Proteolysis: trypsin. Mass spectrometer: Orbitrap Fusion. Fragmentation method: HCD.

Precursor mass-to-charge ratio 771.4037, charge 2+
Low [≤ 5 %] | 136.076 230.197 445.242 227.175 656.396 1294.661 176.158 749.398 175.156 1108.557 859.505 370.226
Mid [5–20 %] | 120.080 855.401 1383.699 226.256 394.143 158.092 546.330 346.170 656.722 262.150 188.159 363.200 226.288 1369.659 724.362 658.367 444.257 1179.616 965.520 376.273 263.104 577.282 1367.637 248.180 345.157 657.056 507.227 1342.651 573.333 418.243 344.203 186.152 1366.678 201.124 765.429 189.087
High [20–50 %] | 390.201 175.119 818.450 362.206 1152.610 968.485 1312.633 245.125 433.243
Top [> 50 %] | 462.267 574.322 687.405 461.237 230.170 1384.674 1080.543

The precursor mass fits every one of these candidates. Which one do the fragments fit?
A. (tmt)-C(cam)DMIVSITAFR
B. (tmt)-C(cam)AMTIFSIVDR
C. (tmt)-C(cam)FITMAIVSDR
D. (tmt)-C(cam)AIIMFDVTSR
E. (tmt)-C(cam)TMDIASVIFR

D fits best.

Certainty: high, 99%
Annotated peaks:
175.119  y1
262.150  y2
363.200  y3
462.267  y4
724.362  y6
855.401  y7
968.485  y8
1152.610  y10
390.201  b1
461.237  b2
574.322  b3
687.405  b4
818.450  b5
965.520  b6
1080.543  b7
1179.616  b8
158.092  y1-NH3
245.125  y2-NH3
346.170  y3-NH3
444.257  y4-H2O
445.242  y4-NH3
362.206  a1
433.243  a2
546.330  a3
189.087  int TS
201.124  int VT
227.175  int II
263.104  int FD
394.143  int MFD
507.227  int IMFD
120.080  immonium F
230.170  cleaved tag